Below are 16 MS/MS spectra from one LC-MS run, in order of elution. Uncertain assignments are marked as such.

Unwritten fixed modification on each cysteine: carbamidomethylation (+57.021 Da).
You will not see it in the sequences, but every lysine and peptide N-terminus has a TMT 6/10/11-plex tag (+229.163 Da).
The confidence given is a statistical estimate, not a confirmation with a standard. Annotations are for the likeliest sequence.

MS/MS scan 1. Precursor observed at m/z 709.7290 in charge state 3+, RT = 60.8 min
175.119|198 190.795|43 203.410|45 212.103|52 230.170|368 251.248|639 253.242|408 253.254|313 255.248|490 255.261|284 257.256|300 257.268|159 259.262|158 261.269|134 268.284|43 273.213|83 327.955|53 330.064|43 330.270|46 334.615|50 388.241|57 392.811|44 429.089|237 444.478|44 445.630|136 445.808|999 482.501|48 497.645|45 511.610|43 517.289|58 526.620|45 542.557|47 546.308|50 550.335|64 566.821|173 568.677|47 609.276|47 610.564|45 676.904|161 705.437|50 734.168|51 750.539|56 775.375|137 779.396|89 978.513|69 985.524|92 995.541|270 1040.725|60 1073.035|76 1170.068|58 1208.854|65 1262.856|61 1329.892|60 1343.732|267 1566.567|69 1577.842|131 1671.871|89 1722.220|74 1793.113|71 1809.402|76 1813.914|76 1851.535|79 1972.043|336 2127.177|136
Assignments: 175.119 y_1, 550.335 y_4, 995.541 y_9, 676.904 y_10^2+, 388.241 b_2, 546.308 b_4, 775.375 b_6, 566.821 b_7^2+, 1343.732 b_10, 1577.842 b_12, 978.513 y_9-NH3, 273.213 a_1, 2127.177 parent, 230.170 tag ion
Peptide call: ASGTNDKPGGPHYVLR
Conf.: 90%
Runners-up: nothing close
Precursor error: +0.6 ppm

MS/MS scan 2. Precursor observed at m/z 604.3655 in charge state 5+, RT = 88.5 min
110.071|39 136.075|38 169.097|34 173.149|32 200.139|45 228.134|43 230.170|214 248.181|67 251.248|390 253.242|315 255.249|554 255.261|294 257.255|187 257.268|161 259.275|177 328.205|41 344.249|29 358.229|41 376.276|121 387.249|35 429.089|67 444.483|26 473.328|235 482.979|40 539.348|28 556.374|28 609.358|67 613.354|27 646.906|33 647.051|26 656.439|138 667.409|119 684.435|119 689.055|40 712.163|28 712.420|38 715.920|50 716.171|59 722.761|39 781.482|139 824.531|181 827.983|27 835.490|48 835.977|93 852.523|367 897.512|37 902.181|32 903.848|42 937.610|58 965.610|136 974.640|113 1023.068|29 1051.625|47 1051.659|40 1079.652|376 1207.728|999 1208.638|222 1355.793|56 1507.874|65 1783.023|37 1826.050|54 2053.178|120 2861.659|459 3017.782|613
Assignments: 376.276 y_1, 473.328 y_2, 974.640 y_5, 482.979 y_7^3+, 1826.050 y_10, 609.358 y_10^3+, 647.051 y_11^3+, 2053.178 y_12, 722.761 y_13^3+, 556.374 b_3, 684.435 b_4, 781.482 b_5, 852.523 b_6, 965.610 b_7, 1079.652 b_8, 1355.793 b_10, 539.348 b_3-NH3, 667.409 b_4-NH3, 835.490 b_6-NH3, 656.439 a_4, 824.531 a_6, 937.610 a_7, 1051.659 a_8, 3017.782 parent, 136.075 imm(Y), 230.170 tag ion
Peptide call: RLGQPAINIYTDKDSGKPK
Conf.: 99%
Runners-up: nothing close
Precursor error: +2.2 ppm

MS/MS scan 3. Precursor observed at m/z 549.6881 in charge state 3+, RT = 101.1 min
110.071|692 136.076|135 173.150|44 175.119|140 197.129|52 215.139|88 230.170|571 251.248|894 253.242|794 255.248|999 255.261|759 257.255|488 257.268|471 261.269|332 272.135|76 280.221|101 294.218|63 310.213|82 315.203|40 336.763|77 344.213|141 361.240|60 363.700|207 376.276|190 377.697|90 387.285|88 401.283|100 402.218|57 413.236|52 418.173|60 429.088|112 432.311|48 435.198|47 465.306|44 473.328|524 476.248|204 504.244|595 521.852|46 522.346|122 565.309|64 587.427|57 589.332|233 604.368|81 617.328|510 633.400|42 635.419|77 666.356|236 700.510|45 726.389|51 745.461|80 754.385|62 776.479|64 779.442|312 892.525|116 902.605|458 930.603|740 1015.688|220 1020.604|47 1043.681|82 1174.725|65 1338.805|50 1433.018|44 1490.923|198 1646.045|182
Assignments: 376.276 y_1, 473.328 y_2, 604.368 y_3, 587.427 b_1, 294.218 b_1^2+, 700.510 b_2, 401.283 b_3^2+, 930.603 b_4, 1043.681 b_5, 522.346 b_5^2+, 1174.725 b_6, 902.605 a_4, 1015.688 a_5, 230.170 tag ion
Peptide call: KITELMPK
Conf.: 90%
Runners-up: nothing close
Precursor error: +0.9 ppm

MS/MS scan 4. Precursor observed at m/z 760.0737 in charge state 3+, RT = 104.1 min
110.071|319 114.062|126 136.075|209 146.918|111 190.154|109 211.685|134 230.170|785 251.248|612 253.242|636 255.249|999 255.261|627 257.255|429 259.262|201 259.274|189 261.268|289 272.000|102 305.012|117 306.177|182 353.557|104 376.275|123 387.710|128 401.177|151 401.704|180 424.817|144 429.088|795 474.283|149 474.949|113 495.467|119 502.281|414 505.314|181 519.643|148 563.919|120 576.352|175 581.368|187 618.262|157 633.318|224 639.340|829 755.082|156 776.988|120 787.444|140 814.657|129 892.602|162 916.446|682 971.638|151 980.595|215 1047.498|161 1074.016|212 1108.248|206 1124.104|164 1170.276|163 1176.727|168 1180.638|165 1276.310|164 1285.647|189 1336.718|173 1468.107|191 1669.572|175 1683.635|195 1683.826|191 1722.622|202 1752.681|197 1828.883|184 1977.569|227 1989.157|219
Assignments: 376.275 y_1, 505.314 y_2, 576.352 y_3, 502.281 b_3, 639.340 b_4, 401.704 b_5^2+, 916.446 b_6, 474.283 a_3, 110.071 imm(H), 136.075 imm(Y), 230.170 tag ion
Peptide call: SNAHYNLQNAFNVAEK
Conf.: 90%
Runners-up: nothing close
Precursor error: +3.7 ppm

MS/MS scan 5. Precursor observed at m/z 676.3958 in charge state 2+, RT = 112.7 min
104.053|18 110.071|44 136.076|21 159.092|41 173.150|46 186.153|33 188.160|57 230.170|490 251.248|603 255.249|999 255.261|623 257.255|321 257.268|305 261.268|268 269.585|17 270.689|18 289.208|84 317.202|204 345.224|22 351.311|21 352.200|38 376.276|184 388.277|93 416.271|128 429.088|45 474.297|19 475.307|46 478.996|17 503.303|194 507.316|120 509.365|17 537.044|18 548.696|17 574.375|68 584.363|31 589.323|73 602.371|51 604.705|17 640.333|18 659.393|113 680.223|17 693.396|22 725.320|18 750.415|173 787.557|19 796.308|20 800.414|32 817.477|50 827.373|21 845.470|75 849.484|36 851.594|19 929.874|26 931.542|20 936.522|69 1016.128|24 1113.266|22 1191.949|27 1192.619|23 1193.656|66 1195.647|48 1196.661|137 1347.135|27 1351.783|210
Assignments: 376.276 y_1, 507.316 y_2, 693.396 y_3, 750.415 y_4, 849.484 y_5, 936.522 y_6, 317.202 b_1, 416.271 b_2, 503.303 b_3, 602.371 b_4, 659.393 b_5, 845.470 b_6, 584.363 b_4-H2O, 289.208 a_1, 388.277 a_2, 475.307 a_3, 574.375 a_4, 817.477 a_6, 1351.783 parent, 104.053 imm(M), 159.092 imm(W), 230.170 tag ion
Peptide call: SVSVGWMK
Conf.: 99%
Runners-up: nothing close
Precursor error: +2.6 ppm

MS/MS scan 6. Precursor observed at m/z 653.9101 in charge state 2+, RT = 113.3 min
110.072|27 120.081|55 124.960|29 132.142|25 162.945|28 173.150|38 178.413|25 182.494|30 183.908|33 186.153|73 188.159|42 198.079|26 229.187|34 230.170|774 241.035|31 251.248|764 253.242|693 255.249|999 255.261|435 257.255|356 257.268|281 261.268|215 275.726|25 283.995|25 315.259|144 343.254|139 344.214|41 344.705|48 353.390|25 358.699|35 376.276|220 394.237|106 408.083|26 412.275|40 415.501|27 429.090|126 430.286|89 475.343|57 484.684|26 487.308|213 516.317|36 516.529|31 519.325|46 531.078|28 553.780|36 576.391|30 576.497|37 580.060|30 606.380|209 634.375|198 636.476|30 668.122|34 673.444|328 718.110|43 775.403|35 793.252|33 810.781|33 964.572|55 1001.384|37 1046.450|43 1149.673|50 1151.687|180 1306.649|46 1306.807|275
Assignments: 376.276 y_1, 475.343 y_2, 576.391 y_3, 673.444 y_4, 964.572 y_7, 343.254 b_1, 430.286 b_2, 487.308 b_3, 634.375 b_4, 412.275 b_2-H2O, 315.259 a_1, 606.380 a_4, 1306.807 parent, 120.081 imm(F), 230.170 tag ion
Peptide call: ISGFPTVK
Conf.: 99%
Runners-up: nothing close
Precursor error: -0.4 ppm

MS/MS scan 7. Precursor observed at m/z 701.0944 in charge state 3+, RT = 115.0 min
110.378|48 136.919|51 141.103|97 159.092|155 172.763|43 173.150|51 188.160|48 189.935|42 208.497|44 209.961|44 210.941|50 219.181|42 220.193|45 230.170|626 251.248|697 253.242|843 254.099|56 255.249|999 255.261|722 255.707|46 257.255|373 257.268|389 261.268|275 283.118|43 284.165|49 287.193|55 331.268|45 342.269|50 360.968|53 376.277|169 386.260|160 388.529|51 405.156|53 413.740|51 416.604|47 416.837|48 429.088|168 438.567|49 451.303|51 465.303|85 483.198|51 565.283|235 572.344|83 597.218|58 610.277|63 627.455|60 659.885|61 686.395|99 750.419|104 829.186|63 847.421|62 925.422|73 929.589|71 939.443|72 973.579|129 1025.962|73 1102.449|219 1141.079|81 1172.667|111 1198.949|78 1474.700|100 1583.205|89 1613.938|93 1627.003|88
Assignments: 376.277 y_1, 1172.667 y_8, 287.193 b_1, 386.260 b_2, 572.344 b_3, 929.589 b_4, 465.303 b_4^2+, 750.419 b_9^2+, 159.092 imm(W), 230.170 tag ion
Peptide call: GVWKPETNELLK
Conf.: 90%
Runners-up: nothing close
Precursor error: +3.0 ppm

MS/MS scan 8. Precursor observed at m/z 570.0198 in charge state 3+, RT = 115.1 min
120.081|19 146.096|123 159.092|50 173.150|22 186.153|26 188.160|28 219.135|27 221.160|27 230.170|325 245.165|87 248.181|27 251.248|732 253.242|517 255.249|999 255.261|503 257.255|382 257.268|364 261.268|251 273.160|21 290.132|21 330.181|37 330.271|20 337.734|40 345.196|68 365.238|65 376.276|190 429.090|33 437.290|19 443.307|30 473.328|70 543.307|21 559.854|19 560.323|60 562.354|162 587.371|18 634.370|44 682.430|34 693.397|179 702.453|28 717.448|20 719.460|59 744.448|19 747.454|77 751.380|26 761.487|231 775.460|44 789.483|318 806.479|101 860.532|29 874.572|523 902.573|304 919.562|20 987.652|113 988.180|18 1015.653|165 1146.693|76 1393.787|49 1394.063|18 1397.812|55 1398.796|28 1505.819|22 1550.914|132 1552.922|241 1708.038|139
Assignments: 376.276 y_1, 562.354 y_2, 693.397 y_3, 806.479 y_4, 919.562 y_5, 682.430 y_7^2+, 345.196 b_1, 702.453 b_2, 789.483 b_3, 902.573 b_4, 1015.653 b_5, 1146.693 b_6, 761.487 a_3, 874.572 a_4, 987.652 a_5, 1708.038 parent, 159.092 imm(W), 230.170 tag ion
Peptide call: DKSIIMWK
Conf.: 99%
Runners-up: nothing close
Precursor error: +0.8 ppm

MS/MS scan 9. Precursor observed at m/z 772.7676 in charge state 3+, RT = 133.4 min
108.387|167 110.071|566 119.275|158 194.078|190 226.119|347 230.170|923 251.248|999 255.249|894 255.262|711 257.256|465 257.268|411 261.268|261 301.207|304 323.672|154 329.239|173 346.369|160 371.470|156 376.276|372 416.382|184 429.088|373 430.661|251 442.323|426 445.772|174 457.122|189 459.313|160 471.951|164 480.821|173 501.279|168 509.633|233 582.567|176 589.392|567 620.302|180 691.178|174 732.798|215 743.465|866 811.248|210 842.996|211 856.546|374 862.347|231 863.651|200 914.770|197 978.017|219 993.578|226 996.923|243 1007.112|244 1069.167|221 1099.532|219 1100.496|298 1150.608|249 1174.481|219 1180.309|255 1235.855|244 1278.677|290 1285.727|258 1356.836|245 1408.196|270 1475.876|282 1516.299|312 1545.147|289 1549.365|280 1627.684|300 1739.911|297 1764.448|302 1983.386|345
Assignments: 376.276 y_1, 329.239 b_1, 442.323 b_2, 589.392 b_3, 743.465 b_5, 856.546 b_6, 459.313 y_2-CH4SO, 110.071 imm(H), 230.170 tag ion
Peptide call: VIFPGLPSHPQYEVM[Oxidation]K
Conf.: 90%
Runners-up: nothing close
Precursor error: +2.4 ppm

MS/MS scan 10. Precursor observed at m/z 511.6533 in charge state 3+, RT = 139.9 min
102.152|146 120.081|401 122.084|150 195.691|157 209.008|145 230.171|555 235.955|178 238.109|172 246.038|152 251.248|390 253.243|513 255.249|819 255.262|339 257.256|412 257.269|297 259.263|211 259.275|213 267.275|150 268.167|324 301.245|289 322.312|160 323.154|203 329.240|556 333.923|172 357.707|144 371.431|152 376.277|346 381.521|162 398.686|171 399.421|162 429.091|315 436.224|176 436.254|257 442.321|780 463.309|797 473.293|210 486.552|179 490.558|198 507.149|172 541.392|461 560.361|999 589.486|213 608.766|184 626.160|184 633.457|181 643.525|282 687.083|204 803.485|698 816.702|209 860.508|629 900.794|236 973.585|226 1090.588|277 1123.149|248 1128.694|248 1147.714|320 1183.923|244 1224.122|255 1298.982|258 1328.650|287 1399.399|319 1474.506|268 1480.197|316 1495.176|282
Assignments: 376.277 y_1, 463.309 y_2, 560.361 y_3, 329.240 b_1, 442.321 b_2, 541.392 b_3, 803.485 b_5, 860.508 b_6, 973.585 b_7, 301.245 a_1, 268.167 int. GIP, 120.081 imm(F), 230.171 tag ion
Peptide call: VIVFDGIPSK
Conf.: 99%
Runners-up: nothing close
Precursor error: +0.1 ppm

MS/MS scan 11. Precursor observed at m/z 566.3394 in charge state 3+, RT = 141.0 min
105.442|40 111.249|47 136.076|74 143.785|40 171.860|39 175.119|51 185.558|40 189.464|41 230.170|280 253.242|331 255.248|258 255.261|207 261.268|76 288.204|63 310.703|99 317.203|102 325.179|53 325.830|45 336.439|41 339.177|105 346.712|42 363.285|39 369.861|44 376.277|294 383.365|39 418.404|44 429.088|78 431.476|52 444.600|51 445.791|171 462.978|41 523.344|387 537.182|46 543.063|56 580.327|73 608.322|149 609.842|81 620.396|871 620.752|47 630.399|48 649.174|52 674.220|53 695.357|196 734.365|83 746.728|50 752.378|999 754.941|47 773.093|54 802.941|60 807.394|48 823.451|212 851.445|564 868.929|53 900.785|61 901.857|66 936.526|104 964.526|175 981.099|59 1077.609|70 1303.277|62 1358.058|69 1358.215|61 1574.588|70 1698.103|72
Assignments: 376.277 y_1, 523.344 y_2, 620.396 y_3, 310.703 y_3^2+, 317.203 b_1, 608.322 b_4, 695.357 b_5, 752.378 b_6, 851.445 b_7, 964.526 b_8, 1077.609 b_9, 734.365 b_6-H2O, 580.327 a_4, 823.451 a_7, 136.076 imm(Y), 230.170 tag ion
Peptide call: SAGYSGVLIPFK
Conf.: 99%
Runners-up: nothing close
Precursor error: -0.1 ppm

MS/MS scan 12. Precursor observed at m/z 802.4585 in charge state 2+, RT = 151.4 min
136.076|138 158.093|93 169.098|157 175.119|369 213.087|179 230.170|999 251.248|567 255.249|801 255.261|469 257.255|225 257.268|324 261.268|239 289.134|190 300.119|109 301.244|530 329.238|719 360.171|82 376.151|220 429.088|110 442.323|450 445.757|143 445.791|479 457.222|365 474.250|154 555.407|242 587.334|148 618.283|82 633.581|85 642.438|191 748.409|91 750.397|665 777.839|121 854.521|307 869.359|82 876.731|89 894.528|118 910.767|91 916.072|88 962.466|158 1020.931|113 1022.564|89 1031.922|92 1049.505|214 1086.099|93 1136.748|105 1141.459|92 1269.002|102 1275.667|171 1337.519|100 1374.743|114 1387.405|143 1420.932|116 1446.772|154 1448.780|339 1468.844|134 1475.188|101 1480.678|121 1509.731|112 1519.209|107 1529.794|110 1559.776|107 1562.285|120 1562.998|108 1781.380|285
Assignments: 175.119 y_1, 474.250 y_4, 587.334 y_5, 750.397 y_6, 1049.505 y_9, 1275.667 y_11, 329.238 b_1, 442.323 b_2, 555.407 b_3, 642.438 b_4, 854.521 b_6, 158.093 y_1-NH3, 289.134 y_2-NH3, 360.171 y_3-NH3, 457.222 y_4-NH3, 301.244 a_1, 300.119 int. SPD, 376.151 int. PDY, 136.076 imm(Y), 230.170 tag ion
Peptide call: VLLSPDYLPAMR
Conf.: 99%
Runners-up: nothing close
Precursor error: +1.1 ppm

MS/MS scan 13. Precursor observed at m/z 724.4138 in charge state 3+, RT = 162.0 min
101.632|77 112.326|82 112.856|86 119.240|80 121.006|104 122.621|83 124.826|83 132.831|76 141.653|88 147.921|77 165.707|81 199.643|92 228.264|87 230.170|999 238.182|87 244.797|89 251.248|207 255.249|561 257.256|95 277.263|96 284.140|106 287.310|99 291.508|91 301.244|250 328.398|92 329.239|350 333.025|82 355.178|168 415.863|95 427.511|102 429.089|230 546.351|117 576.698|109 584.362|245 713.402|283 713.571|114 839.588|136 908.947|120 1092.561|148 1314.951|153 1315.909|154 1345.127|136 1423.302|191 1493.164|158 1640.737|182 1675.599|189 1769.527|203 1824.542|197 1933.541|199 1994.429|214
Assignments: 329.239 b_1, 584.362 b_4, 713.402 b_5, 301.244 a_1, 230.170 tag ion
Peptide call: VPASEPGSFKPWALNI
Conf.: 60%
Runners-up: nothing close

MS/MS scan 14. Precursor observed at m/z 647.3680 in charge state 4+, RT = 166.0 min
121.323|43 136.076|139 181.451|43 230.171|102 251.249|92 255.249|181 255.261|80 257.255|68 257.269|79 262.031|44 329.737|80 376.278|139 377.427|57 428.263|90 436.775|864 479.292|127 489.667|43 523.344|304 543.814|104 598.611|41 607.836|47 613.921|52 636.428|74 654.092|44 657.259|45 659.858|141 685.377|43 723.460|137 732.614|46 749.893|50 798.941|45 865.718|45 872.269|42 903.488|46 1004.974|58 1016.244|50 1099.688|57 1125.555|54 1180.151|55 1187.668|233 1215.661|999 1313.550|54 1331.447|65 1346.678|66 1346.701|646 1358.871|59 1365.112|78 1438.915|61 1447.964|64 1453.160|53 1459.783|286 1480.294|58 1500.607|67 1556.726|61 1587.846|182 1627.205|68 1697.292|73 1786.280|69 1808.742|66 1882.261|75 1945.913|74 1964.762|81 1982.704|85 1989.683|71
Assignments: 376.278 y_1, 523.344 y_2, 636.428 y_3, 723.460 y_4, 329.737 b_2^2+, 479.292 b_5^2+, 543.814 b_6^2+, 1215.661 b_7, 1346.701 b_8, 1459.783 b_9, 1587.846 b_10, 1187.668 a_7, 136.076 imm(Y), 230.171 tag ion
Peptide call: AKPSDEEMLQLYSLFK
Conf.: 99%
Runners-up: nothing close
Precursor error: +1.8 ppm

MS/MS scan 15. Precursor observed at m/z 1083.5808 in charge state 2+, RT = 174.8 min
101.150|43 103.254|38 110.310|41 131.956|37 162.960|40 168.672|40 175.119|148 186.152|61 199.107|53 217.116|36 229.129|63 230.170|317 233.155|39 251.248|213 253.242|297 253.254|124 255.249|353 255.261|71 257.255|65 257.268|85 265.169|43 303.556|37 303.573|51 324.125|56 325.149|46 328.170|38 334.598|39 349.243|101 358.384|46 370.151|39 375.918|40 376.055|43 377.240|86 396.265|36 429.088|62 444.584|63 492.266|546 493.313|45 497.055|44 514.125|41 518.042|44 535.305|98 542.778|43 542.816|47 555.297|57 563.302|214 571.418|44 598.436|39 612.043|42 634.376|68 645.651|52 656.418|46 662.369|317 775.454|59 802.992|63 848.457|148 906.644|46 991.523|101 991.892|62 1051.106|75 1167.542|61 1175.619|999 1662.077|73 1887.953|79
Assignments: 175.119 y_1, 848.457 y_8, 1175.619 y_11, 377.240 b_1, 492.266 b_2, 563.302 b_3, 662.369 b_4, 775.454 b_5, 991.523 b_7, 229.129 y_2-NH3, 349.243 a_1, 535.305 a_3, 634.376 a_4, 199.107 int. PT, 328.170 int. PMV, 230.170 tag ion
Peptide call: FDAVLTDPMVPTGSFIAR
Conf.: 90%
Runners-up: nothing close
Precursor error: +3.5 ppm

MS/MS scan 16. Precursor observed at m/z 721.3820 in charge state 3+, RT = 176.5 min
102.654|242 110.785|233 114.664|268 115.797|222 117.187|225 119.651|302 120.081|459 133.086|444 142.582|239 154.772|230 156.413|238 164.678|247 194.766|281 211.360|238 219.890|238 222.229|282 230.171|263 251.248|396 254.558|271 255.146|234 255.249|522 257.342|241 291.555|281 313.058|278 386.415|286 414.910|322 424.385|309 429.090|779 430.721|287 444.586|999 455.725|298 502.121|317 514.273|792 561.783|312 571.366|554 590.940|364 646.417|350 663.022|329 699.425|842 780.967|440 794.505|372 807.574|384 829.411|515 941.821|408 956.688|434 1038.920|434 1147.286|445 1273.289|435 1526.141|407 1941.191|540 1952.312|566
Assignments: 514.273 y_4, 829.411 y_7, 571.366 b_3, 699.425 b_4, 255.146 y_2-NH3, 120.081 imm(F), 230.171 tag ion
Peptide call: LVEQFGPWFSLDQNPR
Conf.: 90%
Runners-up: nothing close
Precursor error: +3.8 ppm

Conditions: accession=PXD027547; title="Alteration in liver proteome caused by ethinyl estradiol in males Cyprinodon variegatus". Material from Cyprinodon variegatus was analysed. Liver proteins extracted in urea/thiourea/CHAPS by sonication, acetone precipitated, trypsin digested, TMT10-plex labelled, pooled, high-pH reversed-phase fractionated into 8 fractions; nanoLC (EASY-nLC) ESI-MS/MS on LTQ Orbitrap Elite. Conditions of this sample: run type: fraction series; material: liver; sex: male; TMT mix: 5 ethinyl estradiol 100 ng/L pools and 5 solvent control (DMSO) pools; time: 7 days exposure. Proteins were digested with trypsin. For these measurements the instrument was LTQ Orbitrap Elite.